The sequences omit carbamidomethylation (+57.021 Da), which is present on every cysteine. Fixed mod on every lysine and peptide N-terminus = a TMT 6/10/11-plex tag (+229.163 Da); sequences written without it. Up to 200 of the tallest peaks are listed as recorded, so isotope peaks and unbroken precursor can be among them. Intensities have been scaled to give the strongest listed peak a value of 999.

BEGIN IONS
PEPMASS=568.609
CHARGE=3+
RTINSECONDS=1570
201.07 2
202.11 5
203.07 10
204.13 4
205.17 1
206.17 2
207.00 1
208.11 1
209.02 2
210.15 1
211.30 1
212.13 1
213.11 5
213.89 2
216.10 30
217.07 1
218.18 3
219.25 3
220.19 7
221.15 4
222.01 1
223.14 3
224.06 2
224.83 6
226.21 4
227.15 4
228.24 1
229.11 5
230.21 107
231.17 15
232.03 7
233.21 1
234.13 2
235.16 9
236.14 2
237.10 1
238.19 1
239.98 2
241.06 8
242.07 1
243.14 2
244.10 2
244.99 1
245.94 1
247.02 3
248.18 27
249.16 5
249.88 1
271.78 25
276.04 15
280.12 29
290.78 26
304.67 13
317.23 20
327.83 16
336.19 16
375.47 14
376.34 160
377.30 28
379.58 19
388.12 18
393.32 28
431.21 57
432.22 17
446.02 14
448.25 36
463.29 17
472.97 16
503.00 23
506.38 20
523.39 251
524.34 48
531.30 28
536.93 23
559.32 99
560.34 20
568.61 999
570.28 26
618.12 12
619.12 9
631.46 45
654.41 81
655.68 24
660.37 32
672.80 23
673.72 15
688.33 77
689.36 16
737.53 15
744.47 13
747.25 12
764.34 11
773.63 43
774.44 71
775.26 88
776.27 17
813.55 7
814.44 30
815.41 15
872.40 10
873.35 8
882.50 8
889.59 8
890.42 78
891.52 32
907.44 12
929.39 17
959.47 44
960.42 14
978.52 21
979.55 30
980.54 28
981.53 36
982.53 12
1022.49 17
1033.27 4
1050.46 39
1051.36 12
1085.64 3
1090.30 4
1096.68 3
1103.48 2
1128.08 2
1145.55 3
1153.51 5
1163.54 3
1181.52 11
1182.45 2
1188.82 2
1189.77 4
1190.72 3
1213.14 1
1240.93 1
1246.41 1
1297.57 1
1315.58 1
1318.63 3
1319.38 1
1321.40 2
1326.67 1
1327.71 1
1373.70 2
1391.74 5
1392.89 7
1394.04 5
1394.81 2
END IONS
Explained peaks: 216.10 (b2^2); 317.23 (b1); 327.83 (y3^2); 376.34 (y1); 377.30 (y1+i); 388.12 (b5^2); 431.21 (b2); 432.22 (b2+i); 506.38 (y2-NH3); 523.39 (y2); 524.34 (y2+i); 531.30 (a3); 559.32 (b3); 560.34 (b3+i); 654.41 (y3); 660.37 (a4); 688.33 (b4); 689.36 (b4+i); 775.26 (b5); 776.27 (b5+i); 814.44 (y4); 815.41 (y4+i); 872.40 (b6-H2O); 890.42 (b6); 891.52 (b6+i); 929.39 (y5); 1050.46 (b7); 1051.36 (b7+i); 1181.52 (b8); 1182.45 (b8+i)
Best hit: SNQESDCMFK (0.99)
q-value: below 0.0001; Source protein: Glycerol-3-phosphate phosphatase (Pgp, Q8CHP8); Order taken from the database: none

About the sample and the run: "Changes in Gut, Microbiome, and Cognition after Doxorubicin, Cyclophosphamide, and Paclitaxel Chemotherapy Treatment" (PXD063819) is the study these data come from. The sample was prepared from Mus musculus. The proteins were cleaved with trypsin. Recorded on Orbitrap Eclipse. MS2 resolution: low (0.5 m/z tolerance).